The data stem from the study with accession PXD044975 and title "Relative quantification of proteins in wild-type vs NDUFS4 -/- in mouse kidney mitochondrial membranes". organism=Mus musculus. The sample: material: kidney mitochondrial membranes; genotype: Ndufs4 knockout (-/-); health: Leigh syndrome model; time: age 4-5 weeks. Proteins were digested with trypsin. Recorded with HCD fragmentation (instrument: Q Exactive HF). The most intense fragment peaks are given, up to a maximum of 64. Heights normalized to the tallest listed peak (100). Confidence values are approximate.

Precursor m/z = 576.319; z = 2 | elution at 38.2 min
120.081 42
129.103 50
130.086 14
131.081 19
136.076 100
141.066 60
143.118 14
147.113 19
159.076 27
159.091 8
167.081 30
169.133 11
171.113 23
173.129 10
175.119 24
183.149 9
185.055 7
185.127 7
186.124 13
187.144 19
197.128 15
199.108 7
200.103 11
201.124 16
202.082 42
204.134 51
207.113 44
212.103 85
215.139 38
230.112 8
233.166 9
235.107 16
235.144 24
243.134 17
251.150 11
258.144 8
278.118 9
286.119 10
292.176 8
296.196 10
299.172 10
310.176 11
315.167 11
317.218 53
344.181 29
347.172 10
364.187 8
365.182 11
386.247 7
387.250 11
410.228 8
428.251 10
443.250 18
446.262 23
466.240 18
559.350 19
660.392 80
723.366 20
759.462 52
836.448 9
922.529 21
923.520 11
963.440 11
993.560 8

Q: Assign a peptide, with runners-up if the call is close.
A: GTAYVTLEIGK
Posterior probability: 0.99
Next best: nothing close

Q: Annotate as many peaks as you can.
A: 129.103: y1-H2O | 130.086: y1-NH3 | 131.081: a2 | 136.076: immonium Y | 141.066: b2-H2O | 143.118: IG-CO internal | 147.113: y1 | 159.076: b2 | 171.113: IG internal | 173.129: VT-CO internal | 186.124: y2-H2O | 187.144: TL-CO internal | 197.128: TL-H2O internal | 201.124: VT internal | 204.134: y2 | 207.113: AY-CO internal | 212.103: b3-H2O | 215.139: TL internal | 230.112: b3 | 235.107: AY internal | 243.134: LE internal | 317.218: y3 | 344.181: TLE internal | 364.187: YVT internal | 428.251: y4-H2O | 443.250: VTLE internal | 446.262: y4 | 559.350: y5 | 660.392: y6 | 759.462: y7 | 922.529: y8 | 993.560: y9

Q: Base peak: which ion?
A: The signal at m/z 136.076 corresponds to immonium Y, namely the immonium ion of tyrosine.